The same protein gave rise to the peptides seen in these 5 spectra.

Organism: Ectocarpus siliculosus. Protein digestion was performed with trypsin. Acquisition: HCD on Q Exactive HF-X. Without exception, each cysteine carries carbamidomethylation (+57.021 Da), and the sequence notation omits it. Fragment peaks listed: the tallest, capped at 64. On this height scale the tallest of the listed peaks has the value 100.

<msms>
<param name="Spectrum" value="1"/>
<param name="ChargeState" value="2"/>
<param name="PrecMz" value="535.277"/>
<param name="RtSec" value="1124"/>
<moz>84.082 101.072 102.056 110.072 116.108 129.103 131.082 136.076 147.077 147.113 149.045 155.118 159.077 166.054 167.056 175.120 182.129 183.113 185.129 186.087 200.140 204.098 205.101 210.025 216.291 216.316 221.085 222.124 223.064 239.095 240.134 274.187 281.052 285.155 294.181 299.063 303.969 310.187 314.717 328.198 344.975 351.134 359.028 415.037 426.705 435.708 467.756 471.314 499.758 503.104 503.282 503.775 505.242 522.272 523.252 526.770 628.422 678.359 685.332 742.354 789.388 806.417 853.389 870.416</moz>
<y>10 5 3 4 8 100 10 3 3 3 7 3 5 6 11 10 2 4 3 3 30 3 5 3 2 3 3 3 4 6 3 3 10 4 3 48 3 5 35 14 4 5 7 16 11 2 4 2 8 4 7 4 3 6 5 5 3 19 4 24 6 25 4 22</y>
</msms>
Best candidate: AKQGYTM[Oxidation]VR [confident, 99%]
Peaks accounted for: b2 200.140, y7-CH4SO 806.417, y6 742.354, y7 870.416, y6-CH4SO 678.359, b3 328.198, y7-H2O²⁺ 426.705, y1 175.120, K-NH3 immonium 84.082, y8²⁺ 499.758, y4 522.272, parent-NH3²⁺ 526.770, b3-H2O 310.187, Q immonium 101.072, b2-NH3 183.113, y5 685.332, y7-NH3 853.389, y8-CH4SO²⁺ 467.756, Y immonium 136.076, y4-NH3 505.242, y2 274.187, y7²⁺ 435.708, b2-H2O 182.129

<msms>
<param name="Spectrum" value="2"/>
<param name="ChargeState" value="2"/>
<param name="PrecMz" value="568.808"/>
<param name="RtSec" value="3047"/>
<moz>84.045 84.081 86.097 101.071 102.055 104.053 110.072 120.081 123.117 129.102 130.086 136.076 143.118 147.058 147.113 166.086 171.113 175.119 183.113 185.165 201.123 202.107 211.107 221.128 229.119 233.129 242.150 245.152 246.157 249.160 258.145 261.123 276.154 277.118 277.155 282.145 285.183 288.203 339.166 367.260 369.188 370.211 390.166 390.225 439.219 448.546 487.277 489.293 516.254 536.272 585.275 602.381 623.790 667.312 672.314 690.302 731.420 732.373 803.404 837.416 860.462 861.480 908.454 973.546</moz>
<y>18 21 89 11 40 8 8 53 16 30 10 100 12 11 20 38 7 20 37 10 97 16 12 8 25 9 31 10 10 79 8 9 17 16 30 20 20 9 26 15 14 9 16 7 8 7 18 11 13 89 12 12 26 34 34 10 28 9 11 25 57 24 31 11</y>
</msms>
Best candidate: YLEELWRK [confident, 99%]
Peaks accounted for: Y immonium 136.076, L/I immonium 86.097, a2 249.160, y6 860.462, E immonium 102.055, b2 277.155, y1-H2O 129.102, y5 731.420, K-NH3 immonium 84.081, y1 147.113, E-H2O immonium 84.045, y7²⁺ 487.277, y4 602.381, y3 489.293, y7 973.546, y1-NH3 130.086
Looks chimeric with: EVAGLMPYEK/2 at m/z 568.79, with b2 229.119, y2 276.154, y3 439.219, y4 536.272, y5 667.312, y7 837.416, y8 908.454

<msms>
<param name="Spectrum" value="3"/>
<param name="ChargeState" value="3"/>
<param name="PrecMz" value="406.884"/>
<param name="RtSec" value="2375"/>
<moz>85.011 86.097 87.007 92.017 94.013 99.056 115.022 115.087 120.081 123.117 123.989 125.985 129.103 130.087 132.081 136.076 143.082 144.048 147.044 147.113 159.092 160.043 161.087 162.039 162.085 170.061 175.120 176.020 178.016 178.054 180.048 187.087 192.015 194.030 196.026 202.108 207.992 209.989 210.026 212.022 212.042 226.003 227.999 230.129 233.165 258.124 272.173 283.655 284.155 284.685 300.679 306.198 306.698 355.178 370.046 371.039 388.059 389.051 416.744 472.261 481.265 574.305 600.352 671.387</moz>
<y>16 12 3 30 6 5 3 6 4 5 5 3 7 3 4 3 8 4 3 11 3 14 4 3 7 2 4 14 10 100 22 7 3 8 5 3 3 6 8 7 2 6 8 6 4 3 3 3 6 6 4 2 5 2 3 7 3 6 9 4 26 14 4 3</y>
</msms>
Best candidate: AWEYRQLPR [confident, 98%]
Peaks accounted for: y7²⁺ 481.265, y8²⁺ 574.305, L/I immonium 86.097, y6²⁺ 416.744, a2 230.129, y1 175.120, y7-H2O²⁺ 472.261, Y immonium 136.076, y2 272.173, W immonium 159.092, b2 258.124

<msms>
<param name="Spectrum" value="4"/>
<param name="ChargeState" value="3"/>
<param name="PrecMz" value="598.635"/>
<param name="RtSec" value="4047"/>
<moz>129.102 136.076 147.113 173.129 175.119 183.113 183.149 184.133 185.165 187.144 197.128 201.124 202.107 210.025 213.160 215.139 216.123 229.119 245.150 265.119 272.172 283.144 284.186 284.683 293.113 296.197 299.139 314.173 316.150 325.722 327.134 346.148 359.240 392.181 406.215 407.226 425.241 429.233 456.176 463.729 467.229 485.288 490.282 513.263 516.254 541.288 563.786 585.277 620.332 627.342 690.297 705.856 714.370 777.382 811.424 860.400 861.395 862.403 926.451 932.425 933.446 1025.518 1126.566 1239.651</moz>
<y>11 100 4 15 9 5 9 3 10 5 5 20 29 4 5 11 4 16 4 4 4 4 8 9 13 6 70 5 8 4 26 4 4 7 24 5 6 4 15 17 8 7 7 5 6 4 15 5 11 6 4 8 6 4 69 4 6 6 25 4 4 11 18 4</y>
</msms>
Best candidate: YYEVITVDPSHMAIR [confident, 99%]
Peaks accounted for: Y immonium 136.076, a2 299.139, y7 811.424, b2 327.134, y8 926.451, y7²⁺ 406.215, int. TV 201.124, y10 1126.566, y8²⁺ 463.729, int. EV 229.119, b3 456.176, y10²⁺ 563.786, int. TV-CO 173.129, int. YE 293.113, y9 1025.518, int. IT 215.139, y11²⁺ 620.332, int. VI-CO 185.165, y1 175.119, int. TVD 316.150, int. YEV 392.181, y4 490.282, y5 627.342, y6 714.370, int. VI 213.160, int. IT-CO 187.144, int. TV-H2O 183.113, y5²⁺ 314.173, y9²⁺ 513.263, int. IT-H2O 197.128, y11 1239.651, int. YE-CO 265.119, y3 359.240, int. ITVD 429.233

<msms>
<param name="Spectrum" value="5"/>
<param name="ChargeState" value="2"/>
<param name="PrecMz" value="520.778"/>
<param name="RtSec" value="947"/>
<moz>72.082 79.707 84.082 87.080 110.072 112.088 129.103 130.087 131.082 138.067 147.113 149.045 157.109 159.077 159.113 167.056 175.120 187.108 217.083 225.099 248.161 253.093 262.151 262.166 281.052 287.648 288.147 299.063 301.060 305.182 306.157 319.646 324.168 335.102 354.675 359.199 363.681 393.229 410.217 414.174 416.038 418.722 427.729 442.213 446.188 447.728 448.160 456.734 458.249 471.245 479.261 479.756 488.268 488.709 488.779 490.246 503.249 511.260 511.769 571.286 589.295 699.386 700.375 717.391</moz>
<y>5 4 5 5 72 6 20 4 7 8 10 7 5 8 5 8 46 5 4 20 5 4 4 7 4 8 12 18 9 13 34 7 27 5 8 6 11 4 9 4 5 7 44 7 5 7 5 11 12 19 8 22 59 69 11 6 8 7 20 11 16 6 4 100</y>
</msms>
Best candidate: VSHPTRTDK [confident, 99%]
Peaks accounted for: y6 717.391, H immonium 110.072, y7²⁺ 427.729, b3-H2O 306.157, b3 324.168, y1-H2O 129.103, int. SH 225.099, y8²⁺ 471.245, int. PTRTD 571.286, y1 147.113, y7-H2O²⁺ 418.722, b8²⁺ 447.728, y6²⁺ 359.199, R-NH3 immonium 112.088, y6-H2O 699.386, K-NH3 immonium 84.082, V immonium 72.082, a2 159.113, b2 187.108, y1-NH3 130.087, int. TD 217.083

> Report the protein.
Ribosomal protein L15 (Esi_0005_0174, D8LNT0).

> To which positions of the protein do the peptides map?
YLEELWRK (6-13), AWEYRQLPR (27-35), VSHPTRTDK (39-47), AKQGYTMVR (55-63), YYEVITVDPSHMAIR (129-143).

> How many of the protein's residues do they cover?
24%, that is 50 of 205 residues.